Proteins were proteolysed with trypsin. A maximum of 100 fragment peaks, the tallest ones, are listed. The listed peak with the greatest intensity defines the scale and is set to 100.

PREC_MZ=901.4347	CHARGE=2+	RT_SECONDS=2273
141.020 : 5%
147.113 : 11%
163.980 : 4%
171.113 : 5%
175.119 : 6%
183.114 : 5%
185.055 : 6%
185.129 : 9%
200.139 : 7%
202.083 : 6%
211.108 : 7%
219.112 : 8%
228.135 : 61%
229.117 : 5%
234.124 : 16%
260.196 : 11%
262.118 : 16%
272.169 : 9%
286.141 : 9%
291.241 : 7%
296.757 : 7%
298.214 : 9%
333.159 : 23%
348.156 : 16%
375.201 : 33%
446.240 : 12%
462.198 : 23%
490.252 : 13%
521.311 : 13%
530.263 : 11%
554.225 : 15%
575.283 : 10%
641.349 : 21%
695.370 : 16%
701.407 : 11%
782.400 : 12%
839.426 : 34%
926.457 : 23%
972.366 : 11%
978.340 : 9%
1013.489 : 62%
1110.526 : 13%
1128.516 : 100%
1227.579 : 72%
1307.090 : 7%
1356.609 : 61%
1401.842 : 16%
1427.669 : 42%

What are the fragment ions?
| m/z | ion |
|---|---|
| 1128.516 | y12 |
| 1227.579 | y13 |
| 1013.489 | y11 |
| 228.135 | b2 |
| 1356.609 | y14 |
| 1427.669 | y15 |
| 839.426 | y9 |
| 375.201 | b3 |
| 926.457 | y10 |
| 462.198 | NFAE internal |
| 234.124 | NF-CO internal |
| 695.370 | y7 |
| 262.118 | NF internal |
| 348.156 | FAE internal |
| 521.311 | y5 |
| 1110.526 | y12-H2O |
| 446.240 | b4 |
| 782.400 | y8 |
| 147.113 | y1 |
| 260.196 | y2 |
| 575.283 | b5 |
| 219.112 | FA internal |
| 200.139 | a2 |
| 211.108 | b2-NH3 |
| 202.083 | SGG internal |
| 229.117 | EV internal |

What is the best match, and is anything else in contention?
INFAEVDSSGSSSGGFLK
Estimated probability: 0.99

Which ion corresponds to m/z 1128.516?
m/z 1128.516 is due to y12, that is, the last 12 residues (DSSGSSSGGFLK), charge 1+.